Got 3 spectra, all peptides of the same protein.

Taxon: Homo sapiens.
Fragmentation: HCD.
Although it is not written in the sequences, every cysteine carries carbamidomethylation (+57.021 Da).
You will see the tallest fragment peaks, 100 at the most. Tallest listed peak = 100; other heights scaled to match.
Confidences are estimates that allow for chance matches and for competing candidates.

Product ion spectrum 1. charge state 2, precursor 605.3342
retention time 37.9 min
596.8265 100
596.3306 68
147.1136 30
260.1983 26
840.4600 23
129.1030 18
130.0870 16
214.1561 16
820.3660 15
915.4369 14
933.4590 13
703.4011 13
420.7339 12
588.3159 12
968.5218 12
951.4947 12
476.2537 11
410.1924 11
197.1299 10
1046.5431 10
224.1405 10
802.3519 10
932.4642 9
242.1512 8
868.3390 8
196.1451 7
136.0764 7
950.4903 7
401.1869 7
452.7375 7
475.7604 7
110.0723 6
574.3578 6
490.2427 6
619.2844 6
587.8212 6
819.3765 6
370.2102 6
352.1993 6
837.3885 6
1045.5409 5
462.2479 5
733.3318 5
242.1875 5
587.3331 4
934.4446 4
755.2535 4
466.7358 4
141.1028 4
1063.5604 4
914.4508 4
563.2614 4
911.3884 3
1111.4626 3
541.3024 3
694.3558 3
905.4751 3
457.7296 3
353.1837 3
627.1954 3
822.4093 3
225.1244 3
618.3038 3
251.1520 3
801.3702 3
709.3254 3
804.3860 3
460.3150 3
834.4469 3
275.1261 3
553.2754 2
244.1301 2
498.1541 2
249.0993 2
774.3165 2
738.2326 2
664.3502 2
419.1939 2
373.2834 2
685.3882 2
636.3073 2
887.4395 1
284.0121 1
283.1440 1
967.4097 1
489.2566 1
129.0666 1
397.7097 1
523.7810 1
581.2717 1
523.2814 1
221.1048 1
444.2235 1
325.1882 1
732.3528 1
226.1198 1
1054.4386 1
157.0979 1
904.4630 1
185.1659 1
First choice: QLQHENSILK
Confidence: 99%
Annotated peaks: 110.07 = imm(H), 129.10 = y1-H2O, 130.09 = y1-NH3, 147.11 = y1, 214.16 = a2, 224.14 = b2-H2O, 225.12 = b2-NH3, 242.15 = b2, 242.19 = y2-H2O, 260.20 = y2, 353.18 = b3-NH3, 370.21 = b3, 373.28 = y3, 410.19 = b7-H2O²⁺, 419.19 = b7²⁺, 420.73 = y7²⁺, 460.32 = y4, 466.74 = b8-H2O²⁺, 475.76 = y8-H2O²⁺, 476.25 = y8-NH3²⁺, 489.26 = b4-H2O, 490.24 = b4-NH3, 523.28 = b9-H2O²⁺, 523.78 = b9-H2O²⁺ 13C, 541.30 = y9²⁺, 574.36 = y5, 596.33 = precursor-H2O²⁺, 596.83 = precursor-NH3²⁺, 618.30 = b5-H2O, 619.28 = b5-NH3, 636.31 = b5, 685.39 = y6-H2O, 703.40 = y6, 732.35 = b6-H2O, 733.33 = b6-NH3, 819.38 = b7-H2O, 820.37 = b7-NH3, 837.39 = b7, 840.46 = y7, 932.46 = b8-H2O, 951.49 = y8-NH3, 968.52 = y8, 1045.54 = b9-H2O, 1063.56 = b9

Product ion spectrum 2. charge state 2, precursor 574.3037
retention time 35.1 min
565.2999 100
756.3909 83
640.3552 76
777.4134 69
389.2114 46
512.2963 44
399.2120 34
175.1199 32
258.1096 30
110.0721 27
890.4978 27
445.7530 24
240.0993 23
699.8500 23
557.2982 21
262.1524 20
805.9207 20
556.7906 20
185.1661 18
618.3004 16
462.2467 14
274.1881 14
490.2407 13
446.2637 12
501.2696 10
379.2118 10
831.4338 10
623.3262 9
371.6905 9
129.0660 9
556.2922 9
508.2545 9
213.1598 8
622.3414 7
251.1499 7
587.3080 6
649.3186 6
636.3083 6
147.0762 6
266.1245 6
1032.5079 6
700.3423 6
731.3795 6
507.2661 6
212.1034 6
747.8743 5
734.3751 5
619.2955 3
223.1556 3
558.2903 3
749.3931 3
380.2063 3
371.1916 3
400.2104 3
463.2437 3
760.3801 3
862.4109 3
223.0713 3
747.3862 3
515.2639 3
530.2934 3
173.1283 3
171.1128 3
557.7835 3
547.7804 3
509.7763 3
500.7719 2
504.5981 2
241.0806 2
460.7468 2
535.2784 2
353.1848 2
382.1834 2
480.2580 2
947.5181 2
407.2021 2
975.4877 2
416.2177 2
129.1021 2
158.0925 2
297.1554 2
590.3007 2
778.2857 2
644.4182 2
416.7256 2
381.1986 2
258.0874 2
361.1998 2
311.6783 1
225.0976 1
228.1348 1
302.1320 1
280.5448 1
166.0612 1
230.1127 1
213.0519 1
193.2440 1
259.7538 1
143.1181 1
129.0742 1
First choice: EQLHQLHSR
Confidence: 99%
Annotated peaks: 110.07 = imm(H), 158.09 = y1-NH3, 175.12 = y1, 223.16 = internal-LH-CO, 225.10 = internal-HS, 230.11 = a2, 240.10 = b2-H2O, 241.08 = b2-NH3, 251.15 = internal-LH, 258.11 = b2, 262.15 = y2, 266.12 = internal-HQ, 311.68 = y5-H2O²⁺, 353.18 = b3-H2O, 371.19 = b3, 379.21 = internal-QLH, 380.21 = y6-H2O²⁺, 381.20 = y3-H2O, 382.18 = y3-NH3, 389.21 = y6²⁺, 399.21 = y3, 445.75 = y7²⁺, 480.26 = a4, 490.24 = b4-H2O, 500.77 = y8-H2O²⁺, 501.27 = y8-NH3²⁺, 507.27 = internal-QLHQ, 508.25 = b4, 512.30 = y4, 565.30 = precursor-H2O²⁺, 618.30 = b5-H2O, 622.34 = y5-H2O, 623.33 = y5-NH3, 636.31 = b5, 640.36 = y5, 731.38 = b6-H2O, 749.39 = b6, 760.38 = y6-NH3, 777.41 = y6, 890.50 = y7

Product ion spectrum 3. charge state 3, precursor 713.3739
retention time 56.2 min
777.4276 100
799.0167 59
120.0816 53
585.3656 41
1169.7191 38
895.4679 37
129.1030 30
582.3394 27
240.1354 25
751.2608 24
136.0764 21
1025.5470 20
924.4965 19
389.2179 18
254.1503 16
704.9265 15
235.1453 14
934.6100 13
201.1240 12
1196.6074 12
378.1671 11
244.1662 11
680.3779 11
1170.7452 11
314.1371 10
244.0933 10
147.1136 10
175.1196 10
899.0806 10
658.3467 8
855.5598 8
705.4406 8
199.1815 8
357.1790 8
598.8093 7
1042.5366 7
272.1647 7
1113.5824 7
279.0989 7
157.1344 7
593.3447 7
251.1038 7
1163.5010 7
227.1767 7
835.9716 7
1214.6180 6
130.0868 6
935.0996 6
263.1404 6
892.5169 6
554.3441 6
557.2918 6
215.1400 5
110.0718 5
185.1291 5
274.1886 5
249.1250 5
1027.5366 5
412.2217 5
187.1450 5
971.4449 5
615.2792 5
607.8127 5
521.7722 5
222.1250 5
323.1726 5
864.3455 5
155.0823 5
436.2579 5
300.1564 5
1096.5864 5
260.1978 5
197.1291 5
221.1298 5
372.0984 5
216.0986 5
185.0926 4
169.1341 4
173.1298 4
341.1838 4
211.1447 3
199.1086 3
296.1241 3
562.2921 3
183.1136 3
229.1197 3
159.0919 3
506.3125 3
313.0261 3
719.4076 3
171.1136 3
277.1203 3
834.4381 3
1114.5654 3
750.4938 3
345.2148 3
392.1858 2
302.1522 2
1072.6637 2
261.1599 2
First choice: RPGATVPTDFATFPSSAFLR
Confidence: 99%
Annotated peaks: 120.08 = imm(F), 175.12 = y1, 296.12 = internal-PTD-H2O, 314.14 = internal-PTD, 389.22 = y7²⁺, 506.31 = y4, 521.77 = b10²⁺, 554.34 = a6, 557.29 = b11²⁺, 582.34 = b6, 593.34 = y5, 598.81 = b12-H2O²⁺, 607.81 = b12²⁺, 680.38 = y6, 777.43 = y7, 895.47 = b9, 924.50 = y8, 1025.55 = y9, 1042.54 = b10, 1096.59 = y10, 1113.58 = b11, 1196.61 = b12-H2O, 1214.62 = b12

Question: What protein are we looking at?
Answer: Dynactin subunit 1 (DCTN1, Q14203).

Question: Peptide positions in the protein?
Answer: QLQHENSILK (1106-1115), RPGATVPTDFATFPSSAFLR (1214-1233), EQLHQLHSR (1267-1275).

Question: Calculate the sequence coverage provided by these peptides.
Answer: Of the 1278 residues in the protein, the peptides cover 39, or 3%.